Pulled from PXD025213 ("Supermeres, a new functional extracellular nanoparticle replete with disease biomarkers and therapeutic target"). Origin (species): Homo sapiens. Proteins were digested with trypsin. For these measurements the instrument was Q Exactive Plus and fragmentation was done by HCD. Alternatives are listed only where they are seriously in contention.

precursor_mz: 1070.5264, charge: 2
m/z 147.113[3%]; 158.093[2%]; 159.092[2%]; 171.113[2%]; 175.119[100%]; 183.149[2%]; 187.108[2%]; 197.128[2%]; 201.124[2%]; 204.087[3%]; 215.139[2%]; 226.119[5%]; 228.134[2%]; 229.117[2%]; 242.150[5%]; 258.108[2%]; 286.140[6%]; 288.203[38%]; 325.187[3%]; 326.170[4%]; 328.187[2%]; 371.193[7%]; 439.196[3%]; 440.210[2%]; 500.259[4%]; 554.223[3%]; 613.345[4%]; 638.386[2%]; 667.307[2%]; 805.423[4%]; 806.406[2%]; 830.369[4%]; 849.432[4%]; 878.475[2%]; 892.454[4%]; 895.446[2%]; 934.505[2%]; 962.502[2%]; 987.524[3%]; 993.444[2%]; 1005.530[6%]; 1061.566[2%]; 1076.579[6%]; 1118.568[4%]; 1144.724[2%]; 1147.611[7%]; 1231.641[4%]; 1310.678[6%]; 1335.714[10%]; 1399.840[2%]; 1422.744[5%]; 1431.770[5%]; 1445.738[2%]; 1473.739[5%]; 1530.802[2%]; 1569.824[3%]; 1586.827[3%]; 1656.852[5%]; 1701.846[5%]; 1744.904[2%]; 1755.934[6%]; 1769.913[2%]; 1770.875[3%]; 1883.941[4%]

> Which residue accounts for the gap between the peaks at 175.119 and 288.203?
Here the gap is 113.084, a match for leucine or isoleucine (L/I) with its residue mass of 113.084.

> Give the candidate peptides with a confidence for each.
AAPLDSIHSLAAYYIDC(+47.98)IR
Probability correct: 0.90

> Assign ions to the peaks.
[(158.09, "y1-NH3"), (175.12, "y1"), (201.12, "internal SI"), (229.12, "internal LD"), (288.20, "y2"), (326.17, "internal PLD"), (439.20, "y3"), (554.22, "y4"), (667.31, "y5"), (805.42, "b8"), (830.37, "y6"), (892.45, "b9"), (987.52, "b10-H2O"), (993.44, "y7"), (1005.53, "b10"), (1076.58, "b11"), (1147.61, "b12"), (1310.68, "b13"), (1445.74, "a14"), (1473.74, "b14"), (1586.83, "b15"), (1701.85, "b16")]